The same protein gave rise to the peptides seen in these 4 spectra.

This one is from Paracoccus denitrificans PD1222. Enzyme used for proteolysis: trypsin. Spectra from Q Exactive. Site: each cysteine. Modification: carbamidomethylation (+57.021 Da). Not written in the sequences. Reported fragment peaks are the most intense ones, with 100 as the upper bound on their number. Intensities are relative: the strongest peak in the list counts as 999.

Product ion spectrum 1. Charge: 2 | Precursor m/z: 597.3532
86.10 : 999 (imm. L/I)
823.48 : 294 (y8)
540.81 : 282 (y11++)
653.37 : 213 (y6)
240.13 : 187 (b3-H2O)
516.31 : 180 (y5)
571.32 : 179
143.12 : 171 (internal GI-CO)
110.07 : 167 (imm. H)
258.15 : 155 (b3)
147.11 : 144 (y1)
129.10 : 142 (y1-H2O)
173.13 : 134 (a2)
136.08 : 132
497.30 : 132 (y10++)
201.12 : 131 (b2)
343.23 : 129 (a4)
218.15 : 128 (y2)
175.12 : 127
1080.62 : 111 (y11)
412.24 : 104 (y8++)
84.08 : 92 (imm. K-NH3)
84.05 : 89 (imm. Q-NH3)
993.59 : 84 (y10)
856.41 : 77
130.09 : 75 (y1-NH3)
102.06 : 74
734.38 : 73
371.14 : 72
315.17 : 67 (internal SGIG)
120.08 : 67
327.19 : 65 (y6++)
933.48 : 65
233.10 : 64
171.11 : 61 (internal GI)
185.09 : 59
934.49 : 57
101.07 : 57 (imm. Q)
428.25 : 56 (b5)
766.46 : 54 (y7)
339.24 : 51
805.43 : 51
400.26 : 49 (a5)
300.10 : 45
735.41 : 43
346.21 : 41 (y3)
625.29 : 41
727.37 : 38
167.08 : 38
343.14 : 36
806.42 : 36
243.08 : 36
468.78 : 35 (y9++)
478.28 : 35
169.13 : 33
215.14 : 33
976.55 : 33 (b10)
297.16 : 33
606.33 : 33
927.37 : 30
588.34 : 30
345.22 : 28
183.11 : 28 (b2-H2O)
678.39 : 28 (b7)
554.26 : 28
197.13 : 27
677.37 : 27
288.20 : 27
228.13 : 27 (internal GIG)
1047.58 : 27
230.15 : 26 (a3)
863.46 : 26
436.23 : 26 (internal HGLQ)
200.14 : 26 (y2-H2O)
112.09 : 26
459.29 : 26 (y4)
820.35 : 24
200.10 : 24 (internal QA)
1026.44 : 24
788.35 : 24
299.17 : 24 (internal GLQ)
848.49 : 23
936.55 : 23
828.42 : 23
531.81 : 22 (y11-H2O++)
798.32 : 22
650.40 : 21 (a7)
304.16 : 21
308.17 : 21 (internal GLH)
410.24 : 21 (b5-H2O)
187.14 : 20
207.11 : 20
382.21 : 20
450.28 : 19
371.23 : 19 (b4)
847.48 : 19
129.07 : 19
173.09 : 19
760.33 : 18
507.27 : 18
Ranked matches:
- ISGIGLHGLQAK, 99%

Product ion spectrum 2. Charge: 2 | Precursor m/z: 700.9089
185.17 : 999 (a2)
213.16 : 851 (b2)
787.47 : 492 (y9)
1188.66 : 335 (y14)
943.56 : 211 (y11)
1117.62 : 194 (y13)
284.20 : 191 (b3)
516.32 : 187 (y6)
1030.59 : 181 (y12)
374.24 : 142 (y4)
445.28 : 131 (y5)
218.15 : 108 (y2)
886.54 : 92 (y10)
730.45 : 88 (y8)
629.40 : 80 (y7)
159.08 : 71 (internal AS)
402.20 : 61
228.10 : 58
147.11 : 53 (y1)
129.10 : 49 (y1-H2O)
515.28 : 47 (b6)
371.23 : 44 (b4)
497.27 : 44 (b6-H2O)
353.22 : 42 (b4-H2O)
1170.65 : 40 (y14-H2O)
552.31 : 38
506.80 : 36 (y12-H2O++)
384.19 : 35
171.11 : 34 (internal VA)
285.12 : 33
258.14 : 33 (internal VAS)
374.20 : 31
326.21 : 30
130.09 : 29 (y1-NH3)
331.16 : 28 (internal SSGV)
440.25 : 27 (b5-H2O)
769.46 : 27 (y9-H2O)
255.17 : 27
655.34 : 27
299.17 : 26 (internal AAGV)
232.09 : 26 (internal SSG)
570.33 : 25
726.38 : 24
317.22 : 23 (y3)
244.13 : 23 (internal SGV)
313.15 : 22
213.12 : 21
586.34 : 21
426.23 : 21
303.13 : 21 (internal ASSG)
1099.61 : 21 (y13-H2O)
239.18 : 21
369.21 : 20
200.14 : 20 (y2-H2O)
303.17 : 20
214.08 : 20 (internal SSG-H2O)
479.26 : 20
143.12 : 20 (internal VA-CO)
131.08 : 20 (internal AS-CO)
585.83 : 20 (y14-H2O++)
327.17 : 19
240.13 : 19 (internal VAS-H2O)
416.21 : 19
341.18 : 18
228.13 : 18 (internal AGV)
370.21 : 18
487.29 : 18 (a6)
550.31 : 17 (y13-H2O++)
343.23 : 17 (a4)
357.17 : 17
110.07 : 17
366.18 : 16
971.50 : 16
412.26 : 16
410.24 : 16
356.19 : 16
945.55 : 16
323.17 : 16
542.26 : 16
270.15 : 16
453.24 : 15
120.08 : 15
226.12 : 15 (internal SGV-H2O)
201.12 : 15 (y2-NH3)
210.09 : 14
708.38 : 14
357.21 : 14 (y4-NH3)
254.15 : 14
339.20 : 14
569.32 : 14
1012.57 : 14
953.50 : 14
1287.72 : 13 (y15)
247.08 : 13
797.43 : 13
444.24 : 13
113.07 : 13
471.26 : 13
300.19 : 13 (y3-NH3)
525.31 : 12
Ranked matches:
- LVASSGVGTIAAGVAK, 99%

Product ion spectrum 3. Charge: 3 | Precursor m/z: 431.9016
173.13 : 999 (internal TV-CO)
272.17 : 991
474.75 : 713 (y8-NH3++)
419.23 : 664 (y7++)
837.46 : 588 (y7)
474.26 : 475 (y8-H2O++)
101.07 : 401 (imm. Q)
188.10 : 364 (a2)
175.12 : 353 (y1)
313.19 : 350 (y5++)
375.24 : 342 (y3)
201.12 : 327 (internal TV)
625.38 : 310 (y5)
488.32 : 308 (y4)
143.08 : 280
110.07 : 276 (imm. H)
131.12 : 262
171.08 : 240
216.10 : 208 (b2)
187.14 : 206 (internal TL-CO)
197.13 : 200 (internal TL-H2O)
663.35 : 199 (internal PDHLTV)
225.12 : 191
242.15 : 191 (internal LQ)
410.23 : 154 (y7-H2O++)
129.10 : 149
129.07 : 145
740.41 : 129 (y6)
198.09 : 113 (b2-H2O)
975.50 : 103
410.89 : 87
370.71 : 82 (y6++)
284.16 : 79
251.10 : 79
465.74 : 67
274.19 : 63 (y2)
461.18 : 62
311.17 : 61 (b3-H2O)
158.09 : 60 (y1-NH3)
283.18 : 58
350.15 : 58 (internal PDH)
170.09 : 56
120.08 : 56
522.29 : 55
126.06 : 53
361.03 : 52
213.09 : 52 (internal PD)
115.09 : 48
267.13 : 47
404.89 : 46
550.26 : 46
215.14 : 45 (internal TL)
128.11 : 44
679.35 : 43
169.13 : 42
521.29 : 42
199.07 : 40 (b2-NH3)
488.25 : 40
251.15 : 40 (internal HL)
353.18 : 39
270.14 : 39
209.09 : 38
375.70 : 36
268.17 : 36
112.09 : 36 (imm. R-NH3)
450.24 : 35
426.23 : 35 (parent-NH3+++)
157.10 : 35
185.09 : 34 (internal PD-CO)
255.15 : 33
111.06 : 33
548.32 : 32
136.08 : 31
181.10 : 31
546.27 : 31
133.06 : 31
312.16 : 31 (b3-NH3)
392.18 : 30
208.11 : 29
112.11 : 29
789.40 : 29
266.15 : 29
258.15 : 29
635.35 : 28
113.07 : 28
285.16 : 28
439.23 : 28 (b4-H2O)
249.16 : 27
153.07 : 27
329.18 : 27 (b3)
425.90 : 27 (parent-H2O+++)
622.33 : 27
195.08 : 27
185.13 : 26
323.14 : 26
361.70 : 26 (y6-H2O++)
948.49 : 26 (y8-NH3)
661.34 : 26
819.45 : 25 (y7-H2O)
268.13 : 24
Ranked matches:
- NTLQPDHLTVR, 99%

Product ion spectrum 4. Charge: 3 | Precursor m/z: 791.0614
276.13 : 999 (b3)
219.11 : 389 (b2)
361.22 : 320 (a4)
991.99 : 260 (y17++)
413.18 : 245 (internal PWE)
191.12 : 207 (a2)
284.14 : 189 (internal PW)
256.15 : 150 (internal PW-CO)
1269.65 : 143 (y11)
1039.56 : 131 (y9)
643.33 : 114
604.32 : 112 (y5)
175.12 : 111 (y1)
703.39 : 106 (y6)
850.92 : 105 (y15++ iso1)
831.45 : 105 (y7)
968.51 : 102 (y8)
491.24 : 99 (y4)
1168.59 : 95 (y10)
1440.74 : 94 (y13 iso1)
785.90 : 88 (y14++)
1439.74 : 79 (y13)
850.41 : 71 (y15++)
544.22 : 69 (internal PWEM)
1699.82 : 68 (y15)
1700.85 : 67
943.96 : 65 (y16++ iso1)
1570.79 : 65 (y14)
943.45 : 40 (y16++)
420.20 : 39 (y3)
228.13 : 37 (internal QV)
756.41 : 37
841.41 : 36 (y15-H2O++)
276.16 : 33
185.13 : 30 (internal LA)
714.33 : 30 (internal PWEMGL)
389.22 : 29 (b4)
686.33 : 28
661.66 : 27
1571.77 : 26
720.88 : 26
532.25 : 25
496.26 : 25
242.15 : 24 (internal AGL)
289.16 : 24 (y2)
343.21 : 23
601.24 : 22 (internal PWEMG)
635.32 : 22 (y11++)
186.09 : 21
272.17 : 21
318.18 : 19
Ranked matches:
- FAGLPWEMGLTEAHQVLAMNR, 99%

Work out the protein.
Glutamate synthase [NADPH] large chain (Pden_0488, A1AZA6).